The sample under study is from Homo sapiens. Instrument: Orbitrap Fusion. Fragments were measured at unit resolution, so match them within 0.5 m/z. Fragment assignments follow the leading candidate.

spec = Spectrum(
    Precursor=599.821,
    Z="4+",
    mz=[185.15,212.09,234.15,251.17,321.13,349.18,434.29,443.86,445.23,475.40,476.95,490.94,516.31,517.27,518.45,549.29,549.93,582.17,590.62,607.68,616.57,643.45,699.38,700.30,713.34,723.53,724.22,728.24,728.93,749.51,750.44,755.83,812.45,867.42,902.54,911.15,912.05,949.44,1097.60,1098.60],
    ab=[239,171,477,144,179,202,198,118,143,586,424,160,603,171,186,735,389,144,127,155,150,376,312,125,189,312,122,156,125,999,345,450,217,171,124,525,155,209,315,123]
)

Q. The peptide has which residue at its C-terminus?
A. R, arginine.

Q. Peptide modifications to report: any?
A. Yes. Present: a heavy SILAC label on K6, a heavy SILAC label on K21 and a heavy SILAC label on R25.

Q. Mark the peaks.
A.
- y(1), 185.15
- y(4), 516.31
- y(6), 749.51
- y(7)++, 443.86
- y(10), 1097.60
- y(10)++, 549.29
- y(12)++, 643.45
- y(14)++, 728.24
- y(15)+++, 518.45
- y(19)++, 911.15
- y(19)+++, 607.68
- y(23)+++, 723.53
- b(8)-NH3, 713.34
- b(12)-H2O++, 490.94
- b(18)++ or y(24)+++, 755.83
- y(4) 13C, 517.27
- y(6) 13C, 750.44
- y(10) 13C, 1098.60

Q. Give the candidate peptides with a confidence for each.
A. MPGGPK[Label:13C(6)15N(2)]PGGGPGLSTPGGHPK[Label:13C(6)15N(2)]PPHR[Label:13C(6)15N(4)] (prob. 99%)

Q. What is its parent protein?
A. Splicing factor, proline- and glutamine-rich (SFPQ, P23246), residues 212 to 236.